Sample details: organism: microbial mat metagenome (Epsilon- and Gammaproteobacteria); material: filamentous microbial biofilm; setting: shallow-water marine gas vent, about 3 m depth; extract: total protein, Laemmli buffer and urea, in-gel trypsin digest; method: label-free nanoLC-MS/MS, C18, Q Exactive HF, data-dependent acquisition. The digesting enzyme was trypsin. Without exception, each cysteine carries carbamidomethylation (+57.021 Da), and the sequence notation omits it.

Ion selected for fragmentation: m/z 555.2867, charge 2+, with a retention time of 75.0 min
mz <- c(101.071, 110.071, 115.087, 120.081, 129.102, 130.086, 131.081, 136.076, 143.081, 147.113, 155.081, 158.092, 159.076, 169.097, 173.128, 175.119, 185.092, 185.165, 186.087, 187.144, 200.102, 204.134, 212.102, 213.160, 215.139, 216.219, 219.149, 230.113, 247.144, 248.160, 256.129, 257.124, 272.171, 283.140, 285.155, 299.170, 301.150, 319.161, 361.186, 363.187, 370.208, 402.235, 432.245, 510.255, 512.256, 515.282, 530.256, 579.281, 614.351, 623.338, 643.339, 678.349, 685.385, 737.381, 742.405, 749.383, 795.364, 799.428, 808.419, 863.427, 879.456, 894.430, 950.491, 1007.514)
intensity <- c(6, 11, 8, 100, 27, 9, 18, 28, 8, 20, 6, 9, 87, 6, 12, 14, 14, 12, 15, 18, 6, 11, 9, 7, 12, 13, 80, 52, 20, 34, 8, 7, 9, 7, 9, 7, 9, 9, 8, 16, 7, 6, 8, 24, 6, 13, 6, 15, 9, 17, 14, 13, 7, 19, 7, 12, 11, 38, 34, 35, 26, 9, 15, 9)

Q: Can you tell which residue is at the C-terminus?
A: Lysine [K].

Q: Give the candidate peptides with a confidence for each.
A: FVNAVM(+15.99)LDGK, 0.99

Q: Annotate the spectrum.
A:
mz,ion
147.113,y1
204.134,y2
319.161,y3
432.245,y4
579.281,y5
678.349,y6
749.383,y7
863.427,y8
247.144,b2
361.186,b3
129.102,y1-H2O
130.086,y1-NH3
301.150,y3-H2O
515.282,y5-CH4SO
614.351,y6-CH4SO
685.385,y7-CH4SO
799.428,y8-CH4SO
219.149,a2
285.155,int(VNA)
120.081,F immonium

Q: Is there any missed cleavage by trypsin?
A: The peptide contains none.